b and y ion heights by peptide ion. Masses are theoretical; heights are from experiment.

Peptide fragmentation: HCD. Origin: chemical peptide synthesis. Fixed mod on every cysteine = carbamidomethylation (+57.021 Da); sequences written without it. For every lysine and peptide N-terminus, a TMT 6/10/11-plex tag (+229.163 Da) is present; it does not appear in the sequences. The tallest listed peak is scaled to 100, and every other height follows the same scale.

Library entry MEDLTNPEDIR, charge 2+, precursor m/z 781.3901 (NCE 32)
175.119	17.0 (y1)
288.203	100.0 (y2)
361.211	9.0 (b1)
403.230	6.0 (y3)
490.253	8.0 (b2)
605.280	34.0 (b3)
629.325	7.0 (y5)
718.364	9.0 (b4)
743.368	2.0 (y6)
819.412	10.0 (b5)
844.416	4.0 (y7)
933.455	22.0 (b6)
957.500	17.0 (y8)
1072.527	5.0 (y9)
1159.550	4.0 (b8)
1201.570	5.0 (y10)
1274.577	29.0 (b9)
1387.661	3.0 (b10)

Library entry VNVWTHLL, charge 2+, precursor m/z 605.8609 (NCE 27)
132.102	2.0 (y1)
245.186	5.0 (y2)
329.239	1.0 (b1)
382.245	13.0 (y3)
483.772	100.0 (b6^2+)
540.314	68.0 (b7^2+)
542.350	3.0 (b3)
728.429	5.0 (b4)
829.477	31.0 (b5)
966.536	5.0 (b6)

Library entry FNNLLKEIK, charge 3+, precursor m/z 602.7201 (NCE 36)
376.276	97.0 (y1)
377.239	45.0 (b1)
488.334	45.0 (y4^2+)
489.360	66.0 (y2)
491.282	30.0 (b2)
544.876	54.0 (y5^2+)
594.879	48.0 (b6^2+)
601.418	34.0 (y6^2+)
605.324	52.0 (b3)
618.402	62.0 (y3)
658.439	43.0 (y7^2+)
659.400	96.0 (b7^2+)
715.461	85.0 (y8^2+)
715.942	100.0 (b8^2+)
718.409	46.0 (b4)
831.493	35.0 (b5)
975.660	28.0 (y4)
1088.744	15.0 (y5)
1317.793	3.0 (b7)

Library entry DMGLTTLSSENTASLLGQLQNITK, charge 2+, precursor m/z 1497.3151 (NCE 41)
345.197	100.0 (b1)
376.276	61.0 (y1)
476.238	38.0 (b2)
477.323	73.0 (y2)
533.259	99.0 (b3)
590.407	26.0 (y3)
646.343	71.0 (b4)
704.450	32.0 (y4)
747.391	49.0 (b5)
832.509	19.0 (y5)
848.439	43.0 (b6)
945.593	18.0 (y6)
961.523	27.0 (b7)
1048.555	15.0 (b8)
1130.673	10.0 (y8)
1264.629	5.0 (b10)
1378.672	8.0 (b11)

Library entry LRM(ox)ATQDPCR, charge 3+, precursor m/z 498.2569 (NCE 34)
175.119	16.5 (y1)
216.605	1.3 (y3^2+)
250.181	5.1 (b2^2+)
432.202	100.0 (y3)
473.771	1.3 (b6^2+)
531.284	35.4 (b7^2+)
547.229	2.5 (y4)
675.288	2.5 (y5)
847.373	1.3 (y7)

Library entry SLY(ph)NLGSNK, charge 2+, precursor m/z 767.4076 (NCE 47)
317.202	100.0 (b1)
376.276	36.0 (y1)
430.286	49.0 (b2)
490.319	16.0 (y2)
577.351	14.0 (y3)
634.372	27.0 (y4)
673.316	22.0 (b3)
747.456	8.0 (y5)
787.359	23.0 (b4)
861.499	5.0 (y6)

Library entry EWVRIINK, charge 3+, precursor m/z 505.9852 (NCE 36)
359.213	36.4 (b1)
376.276	45.5 (y1)
400.734	54.5 (b4^2+)
490.319	100.0 (y2)
545.292	54.5 (b2)
570.840	18.2 (b7^2+)
579.371	54.5 (y7^2+)
603.403	63.6 (y3)
716.487	36.4 (y4)